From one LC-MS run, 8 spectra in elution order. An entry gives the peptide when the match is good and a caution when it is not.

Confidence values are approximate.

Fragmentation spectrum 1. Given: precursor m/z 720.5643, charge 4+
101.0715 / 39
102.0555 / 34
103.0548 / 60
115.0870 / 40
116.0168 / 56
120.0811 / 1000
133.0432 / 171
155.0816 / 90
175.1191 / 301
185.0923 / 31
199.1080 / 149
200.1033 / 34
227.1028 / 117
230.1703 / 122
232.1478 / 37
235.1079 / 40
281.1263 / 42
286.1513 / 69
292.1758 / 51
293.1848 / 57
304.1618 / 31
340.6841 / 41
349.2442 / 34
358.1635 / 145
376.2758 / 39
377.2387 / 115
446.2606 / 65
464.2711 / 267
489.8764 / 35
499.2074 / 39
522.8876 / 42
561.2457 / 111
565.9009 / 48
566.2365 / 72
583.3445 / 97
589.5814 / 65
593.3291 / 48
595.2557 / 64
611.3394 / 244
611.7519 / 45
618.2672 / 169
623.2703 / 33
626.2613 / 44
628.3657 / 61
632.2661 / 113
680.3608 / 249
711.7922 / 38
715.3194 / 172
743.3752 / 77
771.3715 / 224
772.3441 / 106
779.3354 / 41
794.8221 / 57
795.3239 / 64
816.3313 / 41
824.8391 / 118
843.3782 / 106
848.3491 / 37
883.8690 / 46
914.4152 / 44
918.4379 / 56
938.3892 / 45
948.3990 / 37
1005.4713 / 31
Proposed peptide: not identified

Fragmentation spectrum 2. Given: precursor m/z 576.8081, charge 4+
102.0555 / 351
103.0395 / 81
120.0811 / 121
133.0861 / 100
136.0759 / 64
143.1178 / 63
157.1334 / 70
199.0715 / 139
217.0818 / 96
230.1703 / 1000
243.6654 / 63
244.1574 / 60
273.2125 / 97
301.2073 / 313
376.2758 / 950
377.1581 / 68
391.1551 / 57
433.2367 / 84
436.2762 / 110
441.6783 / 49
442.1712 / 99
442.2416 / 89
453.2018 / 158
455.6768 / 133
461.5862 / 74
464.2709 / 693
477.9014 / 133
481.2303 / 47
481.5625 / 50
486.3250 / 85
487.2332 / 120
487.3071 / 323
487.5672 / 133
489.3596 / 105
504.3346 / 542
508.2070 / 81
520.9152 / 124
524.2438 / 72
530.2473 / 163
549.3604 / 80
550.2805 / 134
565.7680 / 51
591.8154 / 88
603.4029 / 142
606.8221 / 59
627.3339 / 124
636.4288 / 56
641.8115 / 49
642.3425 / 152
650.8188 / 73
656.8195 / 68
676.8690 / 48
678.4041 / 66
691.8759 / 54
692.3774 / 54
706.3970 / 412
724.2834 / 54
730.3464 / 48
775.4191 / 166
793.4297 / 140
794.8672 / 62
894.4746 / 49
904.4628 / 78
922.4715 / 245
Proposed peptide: (tmt)-AYLESEVAISEELVQK(tmt) and a calcium ion in place of two protons (+37.947 Da), position not fixed by the fragments (highly likely, 90%)
Taxon: Mus musculus
Ions assigned:
m/z 102.06: imm E
m/z 136.08: imm Y
m/z 199.07: int ES-H2O
m/z 217.08: int ES
m/z 230.17: whole tag
m/z 244.16: y2-NH3²⁺
m/z 273.21: a1
m/z 301.21: b1
m/z 376.28: y1
m/z 433.24: y5-H2O²⁺
m/z 436.28: a2
m/z 442.24: y5²⁺
m/z 464.27: b2
m/z 486.33: y2-H2O
m/z 487.31: y2-NH3
m/z 504.33: y2
m/z 508.21: int E(ca)LVQ
m/z 549.36: a3
m/z 550.28: y7²⁺
m/z 603.40: y3
m/z 606.82: y8²⁺
m/z 642.34: y9²⁺
m/z 678.40: a4
m/z 691.88: y10²⁺
m/z 692.38: y10²⁺ 13C
m/z 706.40: b4
m/z 775.42: b5-H2O
m/z 793.43: b5
m/z 894.47: a6
m/z 904.46: b6-H2O
m/z 922.47: b6

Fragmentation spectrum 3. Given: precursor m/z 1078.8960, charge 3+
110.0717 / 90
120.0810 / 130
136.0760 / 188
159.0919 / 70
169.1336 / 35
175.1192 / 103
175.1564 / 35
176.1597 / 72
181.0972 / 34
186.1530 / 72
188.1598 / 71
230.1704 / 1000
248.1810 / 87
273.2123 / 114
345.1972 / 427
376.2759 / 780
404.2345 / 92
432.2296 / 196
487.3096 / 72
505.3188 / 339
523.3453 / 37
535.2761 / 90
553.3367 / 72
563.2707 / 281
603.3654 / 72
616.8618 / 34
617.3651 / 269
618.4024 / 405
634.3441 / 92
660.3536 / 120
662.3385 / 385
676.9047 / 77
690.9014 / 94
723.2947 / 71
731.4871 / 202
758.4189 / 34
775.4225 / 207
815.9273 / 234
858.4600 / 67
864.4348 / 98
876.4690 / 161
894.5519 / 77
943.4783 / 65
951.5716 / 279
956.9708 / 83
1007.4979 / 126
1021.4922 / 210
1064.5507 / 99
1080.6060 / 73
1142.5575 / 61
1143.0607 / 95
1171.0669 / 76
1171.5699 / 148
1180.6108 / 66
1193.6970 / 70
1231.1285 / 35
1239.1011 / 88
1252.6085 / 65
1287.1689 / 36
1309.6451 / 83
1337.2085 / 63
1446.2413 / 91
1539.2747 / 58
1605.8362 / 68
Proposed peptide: (tmt)-DSMVLTWTRPVDD(-h2o)GGAEIEGYILEK(tmt) (highly likely, 85%); else something unlisted (less likely, 15%)
Formula: C139[13C]8H230N32[15N]2O45S; Bonds covered: 19 of 24; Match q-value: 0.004; Taxon: Mus musculus; Residues whose order the peaks leave open: W7-R9, P10-V11, G14-A16
Ions assigned:
m/z 136.08: imm Y
m/z 159.09: imm W
m/z 230.17: whole tag
m/z 345.20: b1
m/z 376.28: y1
m/z 404.23: a2
m/z 432.23: b2
m/z 487.31: y2-H2O
m/z 505.32: y2
m/z 535.28: a3
m/z 563.27: b3
m/z 618.40: y3
m/z 634.34: a4
m/z 660.35: b9²⁺
m/z 662.34: b4
m/z 731.49: y4
m/z 758.42: b11²⁺
m/z 775.42: b5
m/z 815.93: b12²⁺
m/z 858.46: b6-H2O
m/z 864.43: b13²⁺
m/z 876.47: b6
m/z 894.55: y5
m/z 951.57: y6
m/z 956.97: b16²⁺
m/z 1021.49: b17²⁺
m/z 1080.61: y7
m/z 1142.56: b19²⁺
m/z 1143.06: b19²⁺ 13C
m/z 1171.07: b20²⁺
m/z 1171.57: b20²⁺ 13C
m/z 1193.70: y8
m/z 1252.61: b21²⁺
m/z 1287.17: y21²⁺

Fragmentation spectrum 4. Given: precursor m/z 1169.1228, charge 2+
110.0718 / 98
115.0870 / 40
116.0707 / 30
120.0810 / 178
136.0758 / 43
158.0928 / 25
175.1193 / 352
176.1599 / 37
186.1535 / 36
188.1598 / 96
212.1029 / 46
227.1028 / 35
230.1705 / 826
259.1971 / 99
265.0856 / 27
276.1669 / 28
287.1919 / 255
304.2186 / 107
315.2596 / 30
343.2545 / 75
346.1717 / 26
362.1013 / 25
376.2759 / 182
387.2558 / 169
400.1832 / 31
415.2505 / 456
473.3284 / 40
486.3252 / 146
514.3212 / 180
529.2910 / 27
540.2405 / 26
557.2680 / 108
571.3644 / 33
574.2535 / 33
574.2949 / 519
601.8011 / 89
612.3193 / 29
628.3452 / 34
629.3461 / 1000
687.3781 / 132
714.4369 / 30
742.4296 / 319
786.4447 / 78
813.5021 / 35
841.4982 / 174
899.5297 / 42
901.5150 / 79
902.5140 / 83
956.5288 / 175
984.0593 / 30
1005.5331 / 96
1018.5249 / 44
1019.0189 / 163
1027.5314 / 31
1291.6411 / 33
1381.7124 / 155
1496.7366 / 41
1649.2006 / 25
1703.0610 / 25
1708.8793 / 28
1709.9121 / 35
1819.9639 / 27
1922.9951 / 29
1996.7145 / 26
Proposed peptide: (tmt)-GQVDLVDTM(diox)AFLVIPNSTR (highly likely, 90%)
Formula: C99[13C]4H170N25[15N]O33S; Bonds covered: 14 of 18; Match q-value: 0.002; Taxon: Mus musculus; Residues whose order the peaks leave open: T8-A10, P15-S17
Ions assigned:
m/z 120.08: imm F
m/z 158.09: y1-NH3
m/z 175.12: y1
m/z 212.10: int PN
m/z 230.17: whole tag
m/z 259.20: a1
m/z 265.09: int TM(diox)
m/z 276.17: y2
m/z 287.19: b1
m/z 346.17: y3-NH3
m/z 387.26: a2
m/z 400.18: int PNST
m/z 415.25: b2
m/z 486.33: a3
m/z 514.32: b3
m/z 557.27: y5-NH3
m/z 574.29: y5
m/z 612.32: b4-NH3
m/z 629.35: b4
m/z 687.38: y6
m/z 714.44: a5
m/z 742.43: b5
m/z 786.44: y7
m/z 813.50: a6
m/z 841.50: b6
m/z 899.53: y8
m/z 956.53: b7
m/z 1291.64: b10
m/z 1381.71: y12
m/z 1496.74: y13
m/z 1923.00: y17

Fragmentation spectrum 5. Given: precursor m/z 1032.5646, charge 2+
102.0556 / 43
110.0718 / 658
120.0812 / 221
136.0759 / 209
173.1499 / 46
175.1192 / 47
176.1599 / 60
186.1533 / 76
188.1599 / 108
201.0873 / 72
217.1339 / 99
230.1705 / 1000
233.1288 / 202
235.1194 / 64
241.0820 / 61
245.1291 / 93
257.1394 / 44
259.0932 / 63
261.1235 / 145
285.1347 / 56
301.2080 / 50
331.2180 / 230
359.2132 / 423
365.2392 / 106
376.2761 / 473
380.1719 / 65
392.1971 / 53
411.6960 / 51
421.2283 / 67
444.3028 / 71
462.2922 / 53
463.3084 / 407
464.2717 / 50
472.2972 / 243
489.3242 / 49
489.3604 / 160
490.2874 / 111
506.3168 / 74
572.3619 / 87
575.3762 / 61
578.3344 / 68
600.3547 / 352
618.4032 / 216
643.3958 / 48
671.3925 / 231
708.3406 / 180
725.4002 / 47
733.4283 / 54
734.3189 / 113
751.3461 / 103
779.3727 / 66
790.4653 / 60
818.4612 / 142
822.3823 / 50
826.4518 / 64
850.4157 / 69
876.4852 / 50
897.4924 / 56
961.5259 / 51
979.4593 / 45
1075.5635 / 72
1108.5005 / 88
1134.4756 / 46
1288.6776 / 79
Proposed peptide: (tmt)-ELQAFE(me)NIE(me)DEIK(tmt) (highly likely, 90%)
Formula: C87[13C]8H152N18[15N]2O30; Bonds covered: 12 of 12; Taxon: Mus musculus; Residues whose order the peaks leave open: none
Ions assigned:
m/z 102.06: imm E
m/z 120.08: imm F
m/z 230.17: whole tag
m/z 331.22: a1
m/z 359.21: b1
m/z 376.28: y1
m/z 444.30: a2
m/z 472.30: b2
m/z 489.36: y2
m/z 572.36: a3
m/z 600.35: b3
m/z 618.40: y3
m/z 643.40: a4
m/z 671.39: b4
m/z 733.43: y4
m/z 790.47: a5
m/z 818.46: b5
m/z 876.49: y5
m/z 961.53: b6
m/z 1075.56: b7

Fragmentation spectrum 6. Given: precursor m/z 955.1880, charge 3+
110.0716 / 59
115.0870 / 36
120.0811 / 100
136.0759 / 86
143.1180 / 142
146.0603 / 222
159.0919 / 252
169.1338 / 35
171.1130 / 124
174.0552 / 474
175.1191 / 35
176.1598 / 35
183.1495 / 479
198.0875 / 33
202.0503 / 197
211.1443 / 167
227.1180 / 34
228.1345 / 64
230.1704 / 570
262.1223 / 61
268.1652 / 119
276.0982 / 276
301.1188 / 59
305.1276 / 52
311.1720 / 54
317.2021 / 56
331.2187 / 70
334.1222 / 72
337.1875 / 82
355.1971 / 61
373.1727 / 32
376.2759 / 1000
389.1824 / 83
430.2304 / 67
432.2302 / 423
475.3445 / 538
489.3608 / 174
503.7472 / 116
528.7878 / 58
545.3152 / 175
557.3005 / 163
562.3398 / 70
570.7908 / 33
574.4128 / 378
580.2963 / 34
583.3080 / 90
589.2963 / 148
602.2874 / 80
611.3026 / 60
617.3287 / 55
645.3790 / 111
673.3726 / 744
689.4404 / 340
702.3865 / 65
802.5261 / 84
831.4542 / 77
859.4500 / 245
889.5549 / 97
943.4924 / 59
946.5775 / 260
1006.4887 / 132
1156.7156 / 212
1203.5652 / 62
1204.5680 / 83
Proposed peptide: (tmt)-SDLQWM(ox)RGIGWVPIGSLDVEK(tmt) at M+3 (about even, 60%); else something unlisted (about even, 40%)
Ions assigned:
m/z 159.09: imm W
m/z 228.13: int GIG
m/z 230.17: whole tag
m/z 268.17: int PIG
m/z 317.20: b1
m/z 355.20: int PIGS
m/z 373.17: int GSLD
m/z 376.28: y1
m/z 432.23: b2
m/z 545.32: b3
m/z 583.31: int PIGSLD
m/z 645.38: a4
m/z 673.37: b4
m/z 702.39: y4-NH3
m/z 831.45: a5
m/z 859.45: b5
m/z 1006.49: b6

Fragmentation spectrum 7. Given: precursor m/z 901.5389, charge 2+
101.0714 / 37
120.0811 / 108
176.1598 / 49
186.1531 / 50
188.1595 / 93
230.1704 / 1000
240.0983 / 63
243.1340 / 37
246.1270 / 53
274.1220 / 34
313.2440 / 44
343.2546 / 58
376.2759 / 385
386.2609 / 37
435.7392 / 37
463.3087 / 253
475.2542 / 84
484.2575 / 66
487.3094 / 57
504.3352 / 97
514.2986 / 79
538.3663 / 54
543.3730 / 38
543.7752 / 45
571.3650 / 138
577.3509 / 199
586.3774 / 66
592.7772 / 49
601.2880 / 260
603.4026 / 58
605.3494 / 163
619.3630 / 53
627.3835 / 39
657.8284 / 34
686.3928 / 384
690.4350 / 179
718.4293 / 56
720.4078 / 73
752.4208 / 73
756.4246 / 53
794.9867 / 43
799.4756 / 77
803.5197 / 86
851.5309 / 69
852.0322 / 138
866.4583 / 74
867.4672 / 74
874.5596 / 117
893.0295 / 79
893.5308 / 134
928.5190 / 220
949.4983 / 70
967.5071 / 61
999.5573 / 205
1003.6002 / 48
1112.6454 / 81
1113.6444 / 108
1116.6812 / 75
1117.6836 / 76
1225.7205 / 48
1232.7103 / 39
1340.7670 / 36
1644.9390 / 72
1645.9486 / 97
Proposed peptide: (tmt)-LK(succ)DLEALLNSK(tmt) (highly likely, 90%)
Formula: C75[13C]8H142N16[15N]2O25; Bonds covered: 10 of 10; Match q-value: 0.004; Taxon: Mus musculus; Residues whose order the peaks leave open: none
Ions assigned:
m/z 230.17: whole tag
m/z 343.25: b1
m/z 376.28: y1
m/z 463.31: y2
m/z 543.37: a2
m/z 571.37: b2
m/z 577.35: y3
m/z 686.39: b3
m/z 690.44: y4
m/z 799.48: b4
m/z 803.52: y5
m/z 874.56: y6
m/z 893.03: parent-NH3²⁺
m/z 893.53: parent-NH3²⁺ 13C
m/z 928.52: b5
m/z 999.56: b6
m/z 1003.60: y7
m/z 1112.65: b7
m/z 1113.64: b7 13C
m/z 1116.68: y8
m/z 1117.68: y8 13C
m/z 1225.72: b8

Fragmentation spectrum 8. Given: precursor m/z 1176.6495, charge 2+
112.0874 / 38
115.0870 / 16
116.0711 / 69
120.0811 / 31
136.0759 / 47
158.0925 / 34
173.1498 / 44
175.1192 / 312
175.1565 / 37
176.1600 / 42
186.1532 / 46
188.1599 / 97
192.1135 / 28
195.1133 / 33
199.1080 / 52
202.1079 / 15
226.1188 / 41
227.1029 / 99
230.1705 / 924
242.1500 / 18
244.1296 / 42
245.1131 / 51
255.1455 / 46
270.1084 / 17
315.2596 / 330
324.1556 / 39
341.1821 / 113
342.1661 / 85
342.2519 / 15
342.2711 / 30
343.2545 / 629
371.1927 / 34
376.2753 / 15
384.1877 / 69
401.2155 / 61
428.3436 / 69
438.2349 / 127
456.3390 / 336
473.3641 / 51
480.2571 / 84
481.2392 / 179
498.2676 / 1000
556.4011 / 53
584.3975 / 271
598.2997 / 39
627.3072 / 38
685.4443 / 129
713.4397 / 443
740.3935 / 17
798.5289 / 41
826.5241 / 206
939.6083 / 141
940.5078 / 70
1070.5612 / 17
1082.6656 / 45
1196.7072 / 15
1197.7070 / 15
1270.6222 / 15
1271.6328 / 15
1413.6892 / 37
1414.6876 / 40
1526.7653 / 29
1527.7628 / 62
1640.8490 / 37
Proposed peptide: (tmt)-LLQEILE(me)NSESLLEPPER (highly likely, 90%)
Formula: C101[13C]4H175N24[15N]O35; Bonds covered: 14 of 17; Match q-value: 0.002; Taxon: Mus musculus; Residues whose order the peaks leave open: S9-E10, S11-L12, P16-E17
Ions assigned:
m/z 112.09: imm R-NH3
m/z 158.09: y1-NH3
m/z 175.12: y1
m/z 195.11: int PP
m/z 199.11: int EP-CO
m/z 227.10: int EP
m/z 230.17: whole tag
m/z 242.15: int LQ
m/z 315.26: a1
m/z 324.16: int EPP
m/z 343.25: b1
m/z 371.19: int LQE
m/z 384.19: y3-NH3
m/z 401.22: y3
m/z 428.34: a2
m/z 456.34: b2
m/z 480.26: y4-H2O
m/z 481.24: y4-NH3
m/z 498.27: y4
m/z 556.40: a3
m/z 584.40: b3
m/z 627.31: y5
m/z 685.44: a4
m/z 713.44: b4
m/z 740.39: y6
m/z 798.53: a5
m/z 826.52: b5
m/z 939.61: b6
m/z 940.51: y8
m/z 1082.67: b7
m/z 1196.71: b8
m/z 1197.71: b8 13C
m/z 1270.62: y11
m/z 1271.63: y11 13C
m/z 1413.69: y12
m/z 1414.69: y12 13C
m/z 1526.77: y13

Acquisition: Organism(s): Mus musculus. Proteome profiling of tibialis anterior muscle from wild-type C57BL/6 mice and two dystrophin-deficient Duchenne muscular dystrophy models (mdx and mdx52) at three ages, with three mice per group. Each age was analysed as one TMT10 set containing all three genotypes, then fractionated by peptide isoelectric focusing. Peptides were produced with trypsin as the protease. Acquisition details: instrument Q Exactive, fragmentation HCD.